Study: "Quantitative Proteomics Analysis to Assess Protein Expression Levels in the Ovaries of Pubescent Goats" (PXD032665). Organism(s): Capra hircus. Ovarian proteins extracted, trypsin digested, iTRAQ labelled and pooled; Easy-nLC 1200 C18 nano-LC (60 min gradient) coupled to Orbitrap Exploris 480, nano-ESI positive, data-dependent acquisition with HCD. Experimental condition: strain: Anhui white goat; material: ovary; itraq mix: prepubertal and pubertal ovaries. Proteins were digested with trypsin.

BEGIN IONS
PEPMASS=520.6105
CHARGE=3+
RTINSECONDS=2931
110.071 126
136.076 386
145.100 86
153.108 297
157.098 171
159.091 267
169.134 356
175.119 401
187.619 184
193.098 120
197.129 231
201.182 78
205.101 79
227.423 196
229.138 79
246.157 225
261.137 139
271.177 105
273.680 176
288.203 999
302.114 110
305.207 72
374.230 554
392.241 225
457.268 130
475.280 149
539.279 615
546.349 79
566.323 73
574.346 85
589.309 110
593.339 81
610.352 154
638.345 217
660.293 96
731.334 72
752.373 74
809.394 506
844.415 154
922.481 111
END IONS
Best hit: [iTRAQ8plex]-SM[Oxidation]VLGYWDIR
Conf.: very strong, 99%
Mass error: -1.5 ppm | Matched intensity: 53% | Cleavages seen: 8 of 9 | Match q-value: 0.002 | From protein: Glutathione S-transferase (GSTM3, A0A452E0A1) | Location: 6-15 | Measured neutral mass: 1558.810 Da | Stretches of unproven order: W7-D8
Identified fragments:
* 175.12 = y1+
* 288.20 = y2+
* 589.31 = y4+
* 752.37 = y5+
* 809.39 = y6+
* 922.48 = y7+
* 392.24 = b1+
* 539.28 = b2+
* 638.35 = b3+
* 271.18 = y2-NH3+
* 475.28 = b2-CH4SO+
* 610.35 = a3+
* 302.11 = int(WD)
* 136.08 = imm Y
* 159.09 = imm W